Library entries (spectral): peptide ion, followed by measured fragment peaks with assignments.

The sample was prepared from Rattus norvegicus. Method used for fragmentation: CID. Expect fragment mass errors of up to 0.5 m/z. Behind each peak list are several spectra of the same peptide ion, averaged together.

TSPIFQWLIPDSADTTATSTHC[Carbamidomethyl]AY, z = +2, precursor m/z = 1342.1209
1597.80/1000 y15
1598.80/652 y15 isotope
1086.70/217 b9
1068.60/203 b9-H2O
1599.70/177
1710.80/142 y16
1069.60/116
1087.70/115 b9 isotope
1248.50/113 y22^2
1711.80/105 y16 isotope
955.60/84 b8-H2O
1050.60/60
1252.00/53
1051.70/52
1385.70/46
1823.90/46 y17
956.60/44
1579.70/43 y15-H2O
1712.90/43
1249.20/42
973.60/40 b8
1824.90/38 y17 isotope
898.60/36
938.50/31
1112.60/30 y10
1580.80/29 y15-H2O isotope
1088.70/28
1070.60/27
1324.50/27
1386.70/27
937.60/27
1298.70/25
842.60/25 b7-H2O
1227.60/23 y11
974.60/20 b8 isotope
839.40/19 y7
1243.00/19
1416.70/19
1052.60/18
910.50/17 y8
Confidence in the match: high

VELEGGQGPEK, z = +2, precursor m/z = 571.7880
914.30/1000 y9
801.40/893 y8
672.30/891 y7
552.90/549
466.30/517
558.70/508
553.90/487
802.40/455 y8 isotope
457.60/437 y9^2
931.40/426
229.00/408 b2
832.30/406
563.70/335 precursor-NH3^2
562.80/310 precursor-H2O^2
534.80/266
522.30/241 y10^2
430.10/239 y4
470.80/217
529.30/211
559.50/199
711.90/199
486.40/198
516.00/192
525.90/188
243.00/187
761.30/182
533.30/181
470.30/180
556.00/178
485.60/172
500.20/170 a5
532.80/164
713.30/149 b7
615.20/147 y6
560.10/147
547.20/146
542.30/144
473.20/143
770.00/143
511.30/137
Confidence in the match: high

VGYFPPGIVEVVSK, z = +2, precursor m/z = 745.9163
1024.50/1000 y10
709.60/448
513.00/428 y10^2
1025.60/415 y10 isotope
439.20/174 a4
586.50/129 y11^2
927.50/117 y9
692.60/112
467.20/107 b4
711.00/105
736.10/84
1171.60/71 y11
691.60/69
320.10/68 b3
727.70/61
728.30/57
693.40/52
928.50/48 y9 isotope
660.40/40 y6
1172.50/37 y11 isotope
724.60/35
674.70/34
275.00/33
422.20/32
831.40/32 b8
440.20/31
536.30/30 a5
1018.40/30
730.50/29
564.30/28 b5
726.50/28
485.30/27
1257.50/27 b12
882.70/27
667.90/26 y12^2
737.10/24
368.00/24
830.50/23 y8
729.30/22
468.30/21 b4 isotope
Confidence in the match: high

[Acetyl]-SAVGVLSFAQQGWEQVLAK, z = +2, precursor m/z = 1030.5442
1013.40/1000
930.50/923 y8
1012.60/797
1729.70/592 b16
1009.20/440
977.50/432
1014.80/419
1187.60/418 b12
874.50/415 b9
931.60/411 y8 isotope
935.10/384
1730.80/382 b16 isotope
875.30/364
873.80/357
987.50/353
1130.40/351 b11
558.30/332 y5
966.60/317
1001.70/311
701.40/303
687.70/302
784.80/292
969.80/288
1257.50/271 y11
965.50/263
1373.60/254 b13
990.50/250
1491.40/249
1188.40/248 b12 isotope
1165.00/246
786.30/245
958.00/238
656.40/231 b7
1404.50/229 y12
1190.60/229
953.60/228
951.50/218
928.30/215
1493.70/214
803.10/213 y14^2
Confidence in the match: high